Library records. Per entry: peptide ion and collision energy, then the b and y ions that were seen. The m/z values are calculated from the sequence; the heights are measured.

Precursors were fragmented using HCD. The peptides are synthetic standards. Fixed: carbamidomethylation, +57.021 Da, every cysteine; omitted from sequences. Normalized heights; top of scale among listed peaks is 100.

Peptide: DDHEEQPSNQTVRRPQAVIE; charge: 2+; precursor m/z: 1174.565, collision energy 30
1117.051 [34] "y19++"
1101.038 [8] "b19++"
1059.538 [100] "y18++"
1044.496 [3] "b18++"
994.962 [2] "b17++"
991.008 [2] "y17++"
959.444 [1] "b16++"
926.487 [10] "y16++"
861.966 [17] "y15++"
846.888 [4] "b14++"
812.462 [3] "y7"
797.937 [4] "y14++"
754.264 [7] "b6"
656.361 [2] "y6"
626.205 [4] "b5"
497.163 [3] "b4"
368.120 [3] "b3"

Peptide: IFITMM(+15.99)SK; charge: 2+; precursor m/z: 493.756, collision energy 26
873.421 [28] "y7"
726.352 [100] "y6"
613.268 [43] "y5"
512.221 [9] "y4"
475.292 [1] "b4"
437.214 [3] "y7++"
381.180 [3] "y3"
374.244 [3] "b3"
363.680 [3] "y6++"
261.160 [52] "b2"
234.145 [1] "y2"
147.113 [1] "y1"

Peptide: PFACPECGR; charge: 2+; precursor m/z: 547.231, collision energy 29
996.403 [37] "y8"
849.334 [100] "y7"
778.297 [42] "y6"
618.266 [84] "y5"
521.214 [3] "y4"
498.705 [3] "y8++"
476.196 [13] "b4"
392.171 [8] "y3"
389.652 [9] "y6++"
316.166 [31] "b3"
309.637 [3] "y5++"
245.128 [52] "b2"
232.140 [2] "y2"
175.119 [4] "y1"

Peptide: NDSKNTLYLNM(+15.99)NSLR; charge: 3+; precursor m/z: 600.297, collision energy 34
1026.504 [30] "y8"
936.442 [26] "b8"
863.440 [47] "y7"
773.379 [53] "b7"
750.356 [100] "y6"
660.295 [47] "b6"
636.313 [33] "y5"
559.247 [10] "b5"
489.278 [39] "y4"
432.224 [17] "y7++"
375.682 [13] "y6++"
375.235 [18] "y3"
288.203 [9] "y2"
230.077 [30] "b2"
223.106 [7] "b4++"
175.119 [66] "y1"

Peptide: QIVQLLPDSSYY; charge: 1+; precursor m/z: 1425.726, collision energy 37
844.372 [3] "y7"
731.288 [9] "y6"
582.361 [15] "b5"
469.277 [32] "b4"
345.145 [9] "y2"
341.218 [100] "b3"
242.150 [98] "b2"
182.081 [3] "y1"

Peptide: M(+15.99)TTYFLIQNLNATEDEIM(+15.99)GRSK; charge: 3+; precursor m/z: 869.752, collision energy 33
1593.754 [15] "y14"
1366.627 [27] "y12"
1252.584 [23] "y11"
1181.547 [22] "y10"
1129.560 [15] "y19++"
1080.499 [21] "y9"
974.494 [21] "y17++"
951.456 [18] "y8"
917.952 [23] "y16++"
861.410 [30] "y15++"
836.429 [16] "y7"
594.303 [18] "y5"
447.267 [20] "y4"
350.138 [16] "b3"
249.090 [100] "b2"
147.113 [24] "y1"